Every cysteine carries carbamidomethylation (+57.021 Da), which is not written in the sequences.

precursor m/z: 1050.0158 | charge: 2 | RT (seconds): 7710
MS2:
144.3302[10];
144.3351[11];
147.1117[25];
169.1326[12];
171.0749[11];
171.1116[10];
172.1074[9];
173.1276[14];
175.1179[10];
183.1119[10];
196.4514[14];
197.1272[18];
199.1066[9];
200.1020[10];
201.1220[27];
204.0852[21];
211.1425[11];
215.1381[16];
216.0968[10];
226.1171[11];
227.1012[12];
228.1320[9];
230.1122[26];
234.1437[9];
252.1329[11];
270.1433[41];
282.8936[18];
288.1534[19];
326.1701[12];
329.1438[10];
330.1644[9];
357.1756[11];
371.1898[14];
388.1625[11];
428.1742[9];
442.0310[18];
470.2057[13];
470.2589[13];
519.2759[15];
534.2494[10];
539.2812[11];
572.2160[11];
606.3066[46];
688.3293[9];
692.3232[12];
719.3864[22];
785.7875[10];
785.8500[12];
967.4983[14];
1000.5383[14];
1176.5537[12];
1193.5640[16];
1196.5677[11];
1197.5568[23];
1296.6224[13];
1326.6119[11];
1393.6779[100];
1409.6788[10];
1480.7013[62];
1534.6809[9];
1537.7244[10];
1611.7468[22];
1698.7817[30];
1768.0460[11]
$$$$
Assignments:
147.1117,y1 +K
519.2759,y5
606.3066,y6 +S
719.3864,y7 +I
967.4983,y9 +TF
1197.5568,y11 +DD
1296.6224,y12 +V
1393.6779,y13 +P
1480.7013,y14 +S
1611.7468,y15 +M
1698.7817,y16 +S
201.1220,b2 +VT
288.1534,b3 +S
183.1119,b2-H2O
270.1433,b3-H2O
470.2589,b5-H2O
688.3293,b7-H2O
173.1276,a2
169.1326,internal PV-CO
197.1272,internal PV
ID: VTSLSMSPVDDTFISGSLDK
Match probability: 99%
Competing matches: none in contention
Modified residues: none
Formula: C90H147N21O34S
Calculated mass: 2098.0140 Da
Precursor mass error: +1.5 ppm
Matched intensity: 50%
Backbone bonds with an ion: 13 of 19
Source protein: Twinfilin (WDR82, A0A671W8W7)
Residues: 110-129
Organism: Sparus aurata
Precursor neutral mass: 2098.017 Da
Stretches of unproven order: V1-T2, T12-F13, G16-D19

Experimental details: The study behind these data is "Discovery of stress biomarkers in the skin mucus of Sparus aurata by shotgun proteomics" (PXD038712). Species sampled: Sparus aurata. Proteolysis: trypsin. The instrument used was Q Exactive.